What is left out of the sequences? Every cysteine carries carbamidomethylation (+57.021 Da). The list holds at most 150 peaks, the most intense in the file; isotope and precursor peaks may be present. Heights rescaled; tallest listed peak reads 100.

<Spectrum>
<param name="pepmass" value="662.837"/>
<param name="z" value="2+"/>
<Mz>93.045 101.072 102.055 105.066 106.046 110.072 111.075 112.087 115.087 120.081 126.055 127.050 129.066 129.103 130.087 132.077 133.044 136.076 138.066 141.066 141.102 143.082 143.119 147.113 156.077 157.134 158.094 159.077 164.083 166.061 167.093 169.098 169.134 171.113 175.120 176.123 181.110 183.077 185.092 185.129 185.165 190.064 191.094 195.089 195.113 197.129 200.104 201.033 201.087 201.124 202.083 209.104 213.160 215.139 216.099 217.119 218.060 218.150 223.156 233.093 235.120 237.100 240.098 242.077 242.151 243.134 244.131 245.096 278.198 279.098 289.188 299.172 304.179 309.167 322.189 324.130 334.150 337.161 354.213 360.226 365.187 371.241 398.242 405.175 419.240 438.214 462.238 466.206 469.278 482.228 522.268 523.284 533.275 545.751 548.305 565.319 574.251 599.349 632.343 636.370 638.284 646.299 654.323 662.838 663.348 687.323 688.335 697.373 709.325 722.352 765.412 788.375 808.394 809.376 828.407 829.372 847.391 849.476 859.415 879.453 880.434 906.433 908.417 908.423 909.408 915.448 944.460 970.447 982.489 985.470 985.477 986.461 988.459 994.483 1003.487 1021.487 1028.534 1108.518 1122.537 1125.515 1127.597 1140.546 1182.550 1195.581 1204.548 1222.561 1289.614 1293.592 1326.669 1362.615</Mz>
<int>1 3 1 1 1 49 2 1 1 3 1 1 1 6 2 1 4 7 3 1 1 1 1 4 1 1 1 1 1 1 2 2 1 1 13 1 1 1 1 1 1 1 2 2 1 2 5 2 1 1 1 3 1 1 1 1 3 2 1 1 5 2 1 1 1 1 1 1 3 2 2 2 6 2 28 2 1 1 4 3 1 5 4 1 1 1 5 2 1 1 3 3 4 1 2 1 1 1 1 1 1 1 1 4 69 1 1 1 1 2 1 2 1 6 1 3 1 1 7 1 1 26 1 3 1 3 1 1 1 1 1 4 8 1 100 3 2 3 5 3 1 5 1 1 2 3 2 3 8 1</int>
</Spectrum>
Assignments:
m/z 175.12: y1 +R
m/z 522.27: y4 +AFE
m/z 722.35: y6 +AE
m/z 809.38: y7 +S
m/z 906.43: y8 +P
m/z 1003.49: y9 +P
m/z 1140.55: y10 +H
m/z 185.13: b2 +IA
m/z 322.19: b3 +H
m/z 419.24: b4 +P
m/z 158.09: y1-NH3
m/z 985.48: y9-H2O
m/z 986.46: y9-NH3
m/z 1122.54: y10-H2O
m/z 304.18: b3-H2O
m/z 157.13: a2
m/z 654.32: precursor-NH3++
m/z 662.84: precursor++
m/z 141.07: int(SA-H2O)
m/z 159.08: int(SA)
m/z 181.11: int(AH-CO)
m/z 183.08: int(AE-H2O)
m/z 185.09: int(PS)
m/z 195.11: int(PP)
m/z 201.09: int(AE)
m/z 209.10: int(AH)
m/z 235.12: int(HP)
m/z 482.23: int(PPSAE)
m/z 102.06: immonium E
m/z 110.07: immonium H
m/z 112.09: immonium R-NH3
m/z 120.08: immonium F
m/z 111.08: immonium H isotope
m/z 176.12: y1 isotope
Putative peptide: IAHPPSAEAFER
Estimated probability: 99%
Competing matches: -
Modified residues: none
Chemical formula: C59H89N17O18
Theoretical neutral mass: 1323.6571 Da
Intensity explained: 50%
Bonds covered: 7 of 11
Protein match: Arginine decarboxylase (speA, A0ABY3ZH06)
Location: 144-155
Taxon: Streptomyces rimosus

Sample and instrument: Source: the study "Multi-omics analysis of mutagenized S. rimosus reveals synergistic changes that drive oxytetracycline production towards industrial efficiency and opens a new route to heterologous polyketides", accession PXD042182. Taxon: Streptomyces rimosus subsp. rimosus. Multi-omics comparison of wild-type Streptomyces rimosus with a classical-mutagenesis oxytetracycline hyperproducer, and a derivative in which the oxytetracycline cluster was deleted, grown in mannitol minimal medium. Label-free proteomes were taken during the oxytetracycline production phase (24 h) in biological triplicates. The runs here are MaxQuant peak-list partitions that each contain spectra from all samples. Conditions of this sample: material: cells. Proteins were cut into peptides with trypsin. Spectra were acquired on Q Exactive HF. Note that fragments of known charge are reported as if singly charged.